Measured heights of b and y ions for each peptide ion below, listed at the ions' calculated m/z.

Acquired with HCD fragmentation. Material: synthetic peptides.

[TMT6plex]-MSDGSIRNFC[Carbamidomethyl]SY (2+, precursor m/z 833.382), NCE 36
182.081 90 y1+
269.113 70 y2+
361.211 250 b1+
429.144 70 y3+
448.243 110 b2+
488.758 190 b7++
545.779 70 b8++
563.270 759 b3+
619.313 40 b9++
620.291 160 b4+
699.329 80 b10++
707.323 609 b5+
820.407 270 b6+
846.356 80 y6+
1046.472 40 y8+
1103.494 999 y9+
1218.521 80 y10+
1305.553 290 y11+

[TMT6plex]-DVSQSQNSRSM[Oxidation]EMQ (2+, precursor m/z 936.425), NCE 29
147.076 190 y1+
278.117 140 y2+
345.197 999 b1+
444.266 470 b2+
531.298 220 b3+
616.315 390 b9++
659.356 360 b4+
659.831 120 b10++
733.349 170 b11++
746.388 190 b5+
797.870 739 b12++
863.390 849 b13++
874.447 220 b6+
884.360 90 y7+
988.490 230 b7+
1075.522 130 b8+
1213.494 140 y10+
1341.552 90 y11+
1428.584 180 y12+
1527.653 140 y13+

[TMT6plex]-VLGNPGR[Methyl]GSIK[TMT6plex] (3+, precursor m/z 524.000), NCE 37
245.184 10 y2++
329.239 599 b1+
376.276 549 y1+
402.269 30 y5++
430.779 10 y6++
442.323 230 b2+
469.293 150 b7++
479.306 240 y7++
489.360 240 y2+
497.803 30 b8++
499.344 270 b3+
536.327 50 y8++
541.319 70 b9++
564.838 330 y9++
576.392 250 y3+
597.861 80 b10++
613.387 999 b4+
621.380 799 y10++
633.413 919 y4+
710.440 30 b5+
767.461 190 b6+
957.604 10 y7+
1128.669 10 y9+

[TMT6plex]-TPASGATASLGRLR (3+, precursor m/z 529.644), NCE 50
175.119 639 y1+
288.203 150 y2+
307.708 20 y5++
331.218 999 b1+
351.224 30 y6++
386.743 30 y7++
428.271 30 b2+
437.267 20 y8++
444.304 20 y3+
472.785 20 y9++
499.308 340 b3+
501.326 60 y4+
544.812 30 y11++
586.340 280 b4+
614.410 30 y5+
628.857 30 y13++
643.361 549 b5+
701.442 60 y6+
714.398 190 b6+
772.479 50 y7+
815.446 50 b7+
873.526 30 y8+
886.483 20 b8+
1001.585 20 y10+
1088.617 30 y11+
1143.621 40 b11+
1159.654 20 y12+

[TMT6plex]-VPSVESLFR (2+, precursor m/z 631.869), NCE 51
175.119 999 y1+
322.187 180 y2+
326.177 10 y5++
329.239 939 b1+
426.291 40 b2+
435.271 80 y3+
513.323 380 b3+
522.303 280 y4+
612.392 180 b4+
651.346 40 y5+
741.434 150 b5+
750.414 30 y6+
828.466 40 b6+
837.446 50 y7+
934.499 100 y8+

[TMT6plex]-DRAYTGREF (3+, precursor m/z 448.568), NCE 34
166.086 500 y1+
251.153 999 b2++
286.671 119 b3++
295.129 24 y2+
305.153 119 y5++
345.197 500 b1+
368.203 143 b4++
386.685 24 y6++
418.727 190 b5++
447.238 333 b6++
451.230 71 y3+
500.254 380 y8++
508.251 452 y4+
609.299 571 y5+
772.362 166 y6+
843.400 119 y7+

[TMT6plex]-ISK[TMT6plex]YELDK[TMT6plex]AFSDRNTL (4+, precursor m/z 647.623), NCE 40
132.102 80 y1+
233.150 100 y2+
343.254 420 b1+
394.276 180 b3++
430.286 140 b2+
475.807 110 b4++
503.294 789 y4+
540.329 460 b5++
555.678 210 b8+++
579.357 360 b9+++
596.871 120 b6++
618.321 60 y5+
628.380 200 b10+++
640.862 819 y9++
654.384 999 b7++
657.390 120 b11+++
695.733 629 b12+++
698.375 140 y10++
705.353 160 y6+
749.079 290 y15+++
754.917 180 y11++
819.438 60 y12++
852.421 200 y7+
923.458 220 y8+
1079.599 50 y14++

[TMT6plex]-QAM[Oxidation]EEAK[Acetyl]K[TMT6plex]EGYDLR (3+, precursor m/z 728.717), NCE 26
175.119 60 y1+
288.203 999 y2+
358.229 40 b1+
429.266 20 b2+
555.311 10 y7++
623.315 30 y5+
675.883 50 y9++
705.344 20 b4+
716.897 20 b8++
740.404 20 y10++
781.418 30 b9++
834.386 10 b5+
948.974 220 b12++

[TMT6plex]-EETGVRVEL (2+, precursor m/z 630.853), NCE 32
359.213 333 b1+
451.251 833 b6++
451.751 166 y8++
488.255 416 b2+
500.785 250 b7++
565.306 999 b8++
589.303 166 b3+
646.325 333 b4+
672.404 83 y6+
745.393 333 b5+
773.452 416 y7+
902.494 333 y8+

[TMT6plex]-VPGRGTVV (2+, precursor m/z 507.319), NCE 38
118.086 60 y1+
217.155 110 y2+
320.211 240 b4++
329.239 889 b1+
343.203 20 y7++
348.721 40 b5++
399.245 110 b6++
448.779 170 b7++
483.313 80 b3+
531.325 10 y5+
588.346 30 y6+
685.399 999 y7+

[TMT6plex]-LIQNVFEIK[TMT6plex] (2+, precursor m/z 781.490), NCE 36
343.254 999 b1+
376.276 679 y1+
456.338 609 b2+
489.360 509 y2+
584.397 380 b3+
618.402 310 y3+
698.440 539 b4+
765.471 579 y4+
797.508 460 b5+
864.539 210 y5+
944.577 240 b6+
978.582 310 y6+
1073.619 450 b7+
1106.641 340 y7+
1186.703 210 b8+
1219.725 320 y8+